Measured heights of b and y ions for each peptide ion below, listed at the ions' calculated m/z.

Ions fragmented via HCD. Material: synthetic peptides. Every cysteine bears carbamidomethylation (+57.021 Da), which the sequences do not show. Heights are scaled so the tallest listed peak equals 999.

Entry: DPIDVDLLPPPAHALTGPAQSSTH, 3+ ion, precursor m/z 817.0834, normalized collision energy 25
156.077=19 = y_1
213.087=25 = b_2
326.171=42 = b_3
344.156=4 = y_3
431.188=5 = y_4
441.198=76 = b_4
443.207=14 = y_9^2
540.266=85 = b_5
603.797=4 = y_12^2
655.293=49 = b_6
687.842=22 = y_14^2
726.380=7 = b_14^2
727.337=15 = y_7
736.368=55 = y_15^2
768.377=126 = b_7
784.358=25 = y_8
784.894=999 = y_16^2
841.436=145 = y_17^2
881.461=213 = b_8
885.406=22 = y_9
897.979=41 = y_18^2
955.492=127 = y_19^2
978.514=6 = b_9
998.490=18 = y_10
1005.026=46 = y_20^2
1062.540=69 = y_21^2
1069.527=14 = y_11
1119.082=6 = y_22^2
1568.782=12 = y_16

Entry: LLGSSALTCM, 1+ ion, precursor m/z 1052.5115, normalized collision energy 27
227.175=62 = b_2
284.197=58 = b_3
310.089=509 = y_2
371.229=99 = b_4
411.137=531 = y_3
458.261=71 = b_5
524.221=273 = y_4
529.298=999 = b_6
595.258=139 = y_5
642.382=490 = b_7
682.290=90 = y_6
743.430=320 = b_8
826.343=184 = y_8
903.460=155 = b_9
939.427=66 = y_9

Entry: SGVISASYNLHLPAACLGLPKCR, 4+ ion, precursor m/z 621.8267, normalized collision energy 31
145.061=37 = b_2
175.119=76 = y_1
244.129=366 = b_3
280.652=55 = y_4^2
335.150=18 = y_2
337.194=39 = y_5^2
357.213=48 = b_4
365.705=27 = y_6^2
422.247=31 = y_7^2
498.267=29 = y_13^3
502.262=52 = y_8^2
537.781=42 = y_9^2
560.297=336 = y_4
573.976=41 = y_15^3
621.826=999 = y_11^2
621.828=999 = b_12^2
628.331=51 = y_16^3
657.341=182 = y_17^3
673.381=56 = y_5
678.368=127 = y_12^2
681.021=215 = y_18^3
710.031=505 = y_19^3
717.386=23 = b_21^3
730.403=207 = y_6
741.391=35 = b_15^2
746.897=159 = y_13^2
747.726=205 = y_20^3
803.439=83 = y_14^2
843.487=80 = y_7
860.461=56 = y_15^2
985.509=64 = y_17^2
1064.543=53 = y_19^2
1242.645=85 = y_11
1242.648=85 = b_12

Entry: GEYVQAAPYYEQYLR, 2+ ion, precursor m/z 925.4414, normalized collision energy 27
175.119=30 = y_1
187.071=54 = b_2
288.203=16 = y_2
350.135=391 = b_3
449.203=120 = b_4
451.266=25 = y_3
566.277=36 = y_8^2
577.262=36 = b_5
579.325=42 = y_4
601.796=11 = y_9^2
648.299=107 = b_6
708.367=39 = y_5
719.336=144 = b_7
750.878=7 = y_12^2
816.389=2 = b_8
871.431=36 = y_6
979.452=5 = b_9
1034.494=23 = y_7
1131.547=999 = y_8
1142.515=5 = b_10
1202.584=355 = y_9
1273.621=267 = y_10
1401.680=173 = y_11
1500.748=17 = y_12
1663.812=2 = y_13

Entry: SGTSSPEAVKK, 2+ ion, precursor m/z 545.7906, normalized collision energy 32
145.061=174 = b_2
147.113=569 = y_1
246.108=302 = b_3
275.208=315 = y_2
423.240=213 = y_8^2
473.764=366 = y_9^2
502.275=264 = y_10^2
671.409=999 = y_6
758.441=557 = y_7
845.473=764 = y_8
946.520=147 = y_9

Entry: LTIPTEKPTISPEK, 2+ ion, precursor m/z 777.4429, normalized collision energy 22
147.113=28 = y_1
215.139=80 = b_2
328.223=10 = b_3
373.208=83 = y_3
460.240=51 = y_4
613.835=999 = y_11^2
655.366=28 = b_6
670.377=208 = y_12^2
704.390=12 = b_13^2
720.901=34 = y_13^2
771.425=99 = y_7
783.461=13 = b_7
899.520=53 = y_8
1028.562=15 = y_9
1094.646=23 = b_10
1129.610=29 = y_10
1181.678=47 = b_11
1226.663=341 = y_11
1339.747=8 = y_12
1407.773=11 = b_13